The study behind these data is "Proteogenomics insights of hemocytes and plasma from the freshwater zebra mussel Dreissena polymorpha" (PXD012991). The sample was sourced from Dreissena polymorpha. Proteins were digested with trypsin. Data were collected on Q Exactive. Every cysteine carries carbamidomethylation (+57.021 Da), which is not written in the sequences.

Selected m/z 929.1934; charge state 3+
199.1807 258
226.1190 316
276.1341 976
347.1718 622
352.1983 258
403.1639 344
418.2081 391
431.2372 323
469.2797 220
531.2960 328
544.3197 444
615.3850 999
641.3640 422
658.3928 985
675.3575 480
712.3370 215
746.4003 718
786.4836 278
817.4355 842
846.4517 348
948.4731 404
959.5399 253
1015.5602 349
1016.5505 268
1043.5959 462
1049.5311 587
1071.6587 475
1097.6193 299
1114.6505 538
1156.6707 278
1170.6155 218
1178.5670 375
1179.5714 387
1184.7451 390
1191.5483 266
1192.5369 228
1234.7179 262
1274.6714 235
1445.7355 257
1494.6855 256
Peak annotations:
276.1341,b2
347.1718,b3
403.1639,int(LCE)
418.2081,b4
531.2960,b5
544.3197,y5-NH3
641.3640,y6-NH3
658.3928,y6
786.4836,y7
1043.5959,b10
1097.6193,y10-NH3
1114.6505,y10
1156.6707,b11
1445.7355,b13
Ranking: {"FQAALKDGVLLCELINTLKPGSVK[Carbamyl]K": "25%", "FQAALKDGVLLCELINTLK[Carbamyl]PGSVKK": "15%", "anything else": "60%"}
The site of the modification is ambiguous.
Neutral mass: 2784.558 Da